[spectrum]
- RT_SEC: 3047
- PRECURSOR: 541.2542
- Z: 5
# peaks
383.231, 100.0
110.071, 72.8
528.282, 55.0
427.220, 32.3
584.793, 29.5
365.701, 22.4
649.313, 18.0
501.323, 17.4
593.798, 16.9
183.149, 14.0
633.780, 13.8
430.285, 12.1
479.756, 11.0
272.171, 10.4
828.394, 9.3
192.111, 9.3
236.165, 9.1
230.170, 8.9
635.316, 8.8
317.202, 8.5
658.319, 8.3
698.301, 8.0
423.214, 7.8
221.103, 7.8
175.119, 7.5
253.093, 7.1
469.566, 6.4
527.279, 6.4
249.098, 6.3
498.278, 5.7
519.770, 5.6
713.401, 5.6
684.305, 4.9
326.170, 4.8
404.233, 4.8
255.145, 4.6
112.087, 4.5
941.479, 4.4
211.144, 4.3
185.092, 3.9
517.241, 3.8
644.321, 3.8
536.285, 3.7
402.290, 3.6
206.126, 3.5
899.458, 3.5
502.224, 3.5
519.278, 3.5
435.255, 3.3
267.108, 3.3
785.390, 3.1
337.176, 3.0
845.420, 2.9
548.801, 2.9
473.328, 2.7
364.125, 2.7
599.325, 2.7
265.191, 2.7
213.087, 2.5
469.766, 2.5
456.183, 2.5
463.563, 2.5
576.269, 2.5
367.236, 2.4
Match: [+229.1629]-SLAPDRS[+79.9663]DDEHDPLDNTSRPR (99%)
Modified residues: a TMT 6/10/11-plex tag on the N-terminus and phosphorylation on S7
Explained intensity: 62%
Bond coverage: 14 of 20
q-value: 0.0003
Taxon: Homo sapiens
Observed mass: 2701.235 Da
Stretches of unproven order: P4-D5, S7-D8, H11-D12, N16-R19
Fragment annotation: Imm-H at 110.07, y9++ at 528.28, b9-H3PO4++ at 584.79, y6++ at 365.70, b10-H3PO4++ at 649.31, b3 at 501.32, int(PL-CO) at 183.15, b9++ at 633.78, b2 at 430.29, y8++ at 479.76, y2 at 272.17, y7-NH3 at 828.39, cleaved tag at 230.17, b1 at 317.20, b10++ at 698.30, y7++ at 423.21, y1 at 175.12, int(HD) at 253.09, b8-H3PO4++ at 527.28, int(EH-H2O) at 249.10, y4-NH3 at 498.28, y9-NH3++ at 519.77, b5 at 713.40, int(DPL) at 326.17, y2-NH3 at 255.15, Imm-R-NH3 at 112.09, y8-NH3 at 941.48, int(PL) at 211.14, int(PD-CO) at 185.09, a2 at 402.29, y9-H2O++ at 519.28, b6++ at 435.26, int(EH) at 267.11, y7 at 845.42, a3 at 473.33, y5-NH3 at 599.33, int(PD) at 213.09, b7-H3PO4++ at 469.77, b8++ at 576.27

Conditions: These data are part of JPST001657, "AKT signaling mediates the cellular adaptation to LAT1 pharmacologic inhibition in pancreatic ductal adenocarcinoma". This one is from Homo sapiens. The study asks how pancreatic cancer cells adapt to pharmacologic inhibition of the amino acid transporter LAT1. MIA PaCa-2 cells were treated with the LAT1 inhibitor JPH203, and a second experiment combined it with the AKT inhibitor MK-2206. Each experiment is one TMT-multiplexed set: the phosphoproteomics set was enriched by IMAC and run as several fractions, and the combination set was run as two runs. Digest: trypsin. Which instrument? Q Exactive.